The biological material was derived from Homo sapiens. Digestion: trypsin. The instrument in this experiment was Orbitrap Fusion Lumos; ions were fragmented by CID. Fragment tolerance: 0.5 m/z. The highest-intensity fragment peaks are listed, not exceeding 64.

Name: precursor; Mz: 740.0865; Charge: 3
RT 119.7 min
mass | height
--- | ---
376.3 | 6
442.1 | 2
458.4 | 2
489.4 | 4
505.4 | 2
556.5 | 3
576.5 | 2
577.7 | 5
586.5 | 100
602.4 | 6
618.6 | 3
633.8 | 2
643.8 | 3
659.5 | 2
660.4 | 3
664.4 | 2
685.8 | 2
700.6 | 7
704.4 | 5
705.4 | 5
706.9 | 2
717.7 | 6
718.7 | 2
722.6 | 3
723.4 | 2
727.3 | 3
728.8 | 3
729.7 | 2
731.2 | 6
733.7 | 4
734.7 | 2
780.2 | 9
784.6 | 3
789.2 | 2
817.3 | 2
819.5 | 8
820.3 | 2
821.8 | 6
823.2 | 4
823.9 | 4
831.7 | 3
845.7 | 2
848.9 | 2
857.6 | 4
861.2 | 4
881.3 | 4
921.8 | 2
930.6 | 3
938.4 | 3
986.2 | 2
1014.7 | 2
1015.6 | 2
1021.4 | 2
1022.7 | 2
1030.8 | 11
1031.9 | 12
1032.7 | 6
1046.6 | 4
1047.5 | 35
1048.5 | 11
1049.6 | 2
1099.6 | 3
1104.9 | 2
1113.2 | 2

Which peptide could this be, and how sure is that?
[+229.1629]-EVFVDIDPQVSDK[+229.1629]LR (0.95)

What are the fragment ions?
b2	458.4
y8(2+)	586.5
y10(2+)	700.6
b4	704.4
b5	819.5
b5 iso1	820.3
y14(2+)	930.6
b7	1047.5
b7 iso1	1048.5

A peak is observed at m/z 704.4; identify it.
The peak at m/z 704.4 is the ion b4, which here means the first 4 residues (EVFV), charge 1+.

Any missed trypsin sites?
1 (after K13).